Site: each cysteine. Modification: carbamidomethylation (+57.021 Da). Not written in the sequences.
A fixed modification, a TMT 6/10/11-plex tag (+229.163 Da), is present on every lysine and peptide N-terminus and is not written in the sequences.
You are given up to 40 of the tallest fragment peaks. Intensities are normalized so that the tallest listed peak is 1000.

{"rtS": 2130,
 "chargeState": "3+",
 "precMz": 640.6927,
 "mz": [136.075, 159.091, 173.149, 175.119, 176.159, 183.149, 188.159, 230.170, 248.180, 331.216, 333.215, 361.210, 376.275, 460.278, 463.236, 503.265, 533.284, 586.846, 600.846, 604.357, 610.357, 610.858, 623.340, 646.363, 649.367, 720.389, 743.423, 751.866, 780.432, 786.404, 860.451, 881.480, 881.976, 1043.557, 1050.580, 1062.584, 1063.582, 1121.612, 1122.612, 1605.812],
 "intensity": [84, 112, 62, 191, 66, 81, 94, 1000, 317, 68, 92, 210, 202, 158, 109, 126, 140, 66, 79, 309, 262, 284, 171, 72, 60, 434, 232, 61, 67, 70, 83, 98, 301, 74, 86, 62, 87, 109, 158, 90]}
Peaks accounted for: 136.075 is immonium Y, 230.170 is whole tag, 333.215 is a1+, 361.210 is b1+, 376.275 is y1+, 460.278 is b2+, 600.846 is b6++, 623.340 is b3+, 649.367 is b7++, 720.389 is y4+, 780.432 is y9++, 786.404 is b4+
Sequence: MVYYGKPSCK, confident, 99%
Modifications: only the fixed ones; Chemical formula: C79[13C]12H145N16[15N]3O21S2; Calculated monoisotopic mass: 1919.0617 Da; Share of listed intensity explained: 41%; Cleavages seen: 7 of 9; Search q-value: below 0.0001; Species: Homo sapiens; Observed mass: 1919.056 Da; Residues whose order the peaks leave open: G5-K6, S8-C9

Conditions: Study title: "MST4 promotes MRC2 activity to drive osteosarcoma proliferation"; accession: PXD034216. Organism(s): Homo sapiens. Sample conditions: strain: SaOS-2; material: osteosarcoma cells; tmt mix: MST4 overexpression and empty vector control, three replicates each. Protein cleavage by trypsin. Acquired on Orbitrap Fusion with HCD.